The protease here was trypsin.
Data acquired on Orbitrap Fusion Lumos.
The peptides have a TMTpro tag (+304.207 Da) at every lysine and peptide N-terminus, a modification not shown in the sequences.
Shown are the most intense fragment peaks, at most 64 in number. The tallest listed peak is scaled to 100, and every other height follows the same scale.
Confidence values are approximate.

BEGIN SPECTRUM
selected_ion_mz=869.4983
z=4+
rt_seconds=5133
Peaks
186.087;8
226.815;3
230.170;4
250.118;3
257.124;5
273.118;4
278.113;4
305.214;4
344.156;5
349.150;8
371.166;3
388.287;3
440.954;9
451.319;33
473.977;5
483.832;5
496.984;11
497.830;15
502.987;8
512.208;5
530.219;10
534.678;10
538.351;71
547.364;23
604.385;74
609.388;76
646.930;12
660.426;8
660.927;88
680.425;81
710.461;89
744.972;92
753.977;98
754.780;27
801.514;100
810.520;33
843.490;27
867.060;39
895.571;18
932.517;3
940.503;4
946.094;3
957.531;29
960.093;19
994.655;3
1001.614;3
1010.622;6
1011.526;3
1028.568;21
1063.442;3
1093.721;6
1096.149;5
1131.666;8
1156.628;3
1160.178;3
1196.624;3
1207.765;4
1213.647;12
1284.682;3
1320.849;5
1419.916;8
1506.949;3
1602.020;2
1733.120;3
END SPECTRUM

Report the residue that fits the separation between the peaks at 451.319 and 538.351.
Gap: 87.032 | Match: serine (S) | Residue mass: 87.032

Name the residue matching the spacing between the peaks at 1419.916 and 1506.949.
The residue mass of serine (S) is 87.032, which matches the gap of 87.033.

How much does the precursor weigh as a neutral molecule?
Take the m/z, subtract 1.00728, multiply what remains by 4, and you get 3473.964 Da.

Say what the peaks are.
186.087 is int(NA), 250.118 is int(NY-CO), 257.124 is int(AGQ), 273.118 is int(TGN), 278.113 is int(NY), 305.214 is tag ion, 344.156 is int(TGNA), 349.150 is int(ANY), 371.166 is int(NAGQ), 451.319 is y1, 497.830 is b4++, 538.351 is y2, 547.364 is b5++, 604.385 is b6++, 609.388 is y3, 660.927 is b7++, 680.425 is y4, 710.461 is b8++, 744.972 is b9-H2O++, 753.977 is b9++, 801.514 is b10-H2O++, 810.520 is b10++, 843.490 is y5, 867.060 is b11++, 895.571 is b12++, 940.503 is y6-NH3, 957.531 is y6, 960.093 is b13++, 994.655 is b4, 1001.614 is b14-H2O++, 1010.622 is b14++, 1028.568 is y7, 1093.721 is b5, 1096.149 is b16++, 1131.666 is b17++, 1156.628 is y8, 1160.178 is b18++, 1196.624 is y9-NH3, 1207.765 is b6, 1213.647 is y9, 1284.682 is y10, 1320.849 is b7, 1419.916 is b8, 1506.949 is b9, 1602.020 is b10-H2O, 1733.120 is b11

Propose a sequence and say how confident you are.
- KGSIVNIVSIIGETGNAGQANYAASK: 99%

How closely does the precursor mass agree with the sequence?
Error -0.7 ppm vs. calculated m/z 869.4989.